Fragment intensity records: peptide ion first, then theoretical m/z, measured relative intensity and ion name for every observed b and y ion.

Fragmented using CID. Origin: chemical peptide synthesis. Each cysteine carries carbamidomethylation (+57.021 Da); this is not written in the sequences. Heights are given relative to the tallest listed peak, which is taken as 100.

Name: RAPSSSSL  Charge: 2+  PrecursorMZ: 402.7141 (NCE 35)
132.102/14 = y1+,
219.134/19 = y2+,
228.146/6 = b2+,
306.166/8 = y3+,
325.198/25 = b3+,
337.167/12 = b7++,
393.198/100 = y4+,
412.230/3 = b4+,
499.262/6 = b5+,
577.283/12 = y6+,
586.294/29 = b6+,
673.326/61 = b7+

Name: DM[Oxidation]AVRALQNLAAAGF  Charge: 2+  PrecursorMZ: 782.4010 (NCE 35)
294.145/3 = y3+,
365.182/7 = y4+,
436.219/4 = y5+,
508.253/2 = b9++,
549.303/2 = y6+,
564.795/8 = b10++,
589.276/2 = b5+,
600.314/29 = b11++,
635.832/89 = b12++,
660.313/2 = b6+,
663.346/9 = y7+,
671.351/100 = b13++,
699.862/64 = b14++,
773.397/10 = b7+,
901.456/8 = b8+,
1015.499/4 = b9+,
1128.583/11 = b10+,
1131.627/1 = y11+,
1199.620/22 = b11+,
1270.657/11 = b12+

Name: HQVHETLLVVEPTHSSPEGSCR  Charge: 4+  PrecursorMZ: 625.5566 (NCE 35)
316.151/4 = b5++,
353.153/8 = y6++,
365.193/2 = b3+,
366.675/12 = b6++,
373.161/1 = y10+++,
396.669/1 = y7++,
405.512/2 = y11+++,
422.182/2 = y3+,
423.217/40 = b7++,
429.235/1 = b11+++,
448.526/1 = y12+++,
461.586/2 = b12+++,
479.203/4 = y4+,
479.759/85 = b8++,
481.549/2 = y13+++,
502.252/4 = b4+,
508.714/8 = y9++,
514.572/2 = y14+++,
529.293/74 = b9++,
540.955/5 = b14+++,
552.267/10 = y15+++,
559.238/3 = y10++,
569.965/5 = b15+++,
578.827/23 = b10++,
589.961/5 = y16+++,
598.976/15 = b16+++,
607.765/49 = y11++,
608.246/40 = y5+,
643.349/17 = b11++,
666.658/1 = y18+++,
672.286/29 = y12++,
674.341/2 = b18+++,
693.348/1 = b19+++,
705.298/9 = y6+,
721.820/100 = y13++,
732.342/3 = b6+,
742.399/2 = b13++,
745.367/3 = y20+++,
771.354/77 = y14++,
792.331/5 = y7+,
810.928/2 = b14++,
827.896/46 = y15++,
845.426/11 = b7+,
879.362/6 = y8+,
884.438/13 = y16++,
897.960/7 = b16++,
934.962/7 = y17++,
958.510/6 = b8+,
1016.421/1 = y9+,
1057.579/3 = b9+

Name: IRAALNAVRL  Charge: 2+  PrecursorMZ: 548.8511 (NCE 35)
270.192/3 = b2+,
458.309/1 = y4+,
483.304/10 = b9++,
492.309/100 = y9++,
525.351/2 = b5+,
572.352/2 = y5+,
639.394/2 = b6+,
685.436/2 = y6+,
710.431/5 = b7+,
756.473/3 = y7+,
809.499/6 = b8+,
827.510/12 = y8+

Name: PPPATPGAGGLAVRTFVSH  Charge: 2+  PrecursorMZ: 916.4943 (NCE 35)
363.203/2 = b4+,
464.250/4 = b5+,
590.293/1 = y5+,
684.873/11 = y14++,
735.397/4 = y15++,
746.383/4 = b9+,
770.915/2 = y16++,
795.444/4 = b17++,
819.442/35 = y17++,
838.960/10 = b18++,
845.463/4 = y7+,
867.968/100 = y18++,
1086.594/3 = b13+,
1143.627/6 = y11+,
1214.664/2 = y12+,
1271.686/3 = y13+,
1368.738/35 = y14+,
1469.786/4 = y15+,
1540.823/1 = y16+,
1589.880/2 = b17+,
1637.876/14 = y17+

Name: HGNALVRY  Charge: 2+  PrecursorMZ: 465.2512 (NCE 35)
182.081/6 = y1+,
195.088/45 = b2+,
309.131/10 = b3+,
311.190/1 = y5++,
338.182/10 = y2+,
368.211/30 = y6++,
374.714/32 = b7++,
380.168/11 = b4+,
437.251/13 = y3+,
493.252/13 = b5+,
550.335/20 = y4+,
592.320/13 = b6+,
621.372/37 = y5+,
735.415/69 = y6+,
748.421/3 = b7+,
792.436/100 = y7+

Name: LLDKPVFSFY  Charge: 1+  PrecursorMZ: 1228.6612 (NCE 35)
470.297/3 = b4+,
563.250/5 = y4+,
567.350/3 = b5+,
666.419/24 = b6+,
759.371/65 = y6+,
813.487/49 = b7+,
887.466/33 = y7+,
900.519/41 = b8+,
1002.493/25 = y8+,
1047.587/100 = b9+,
1115.577/2 = y9+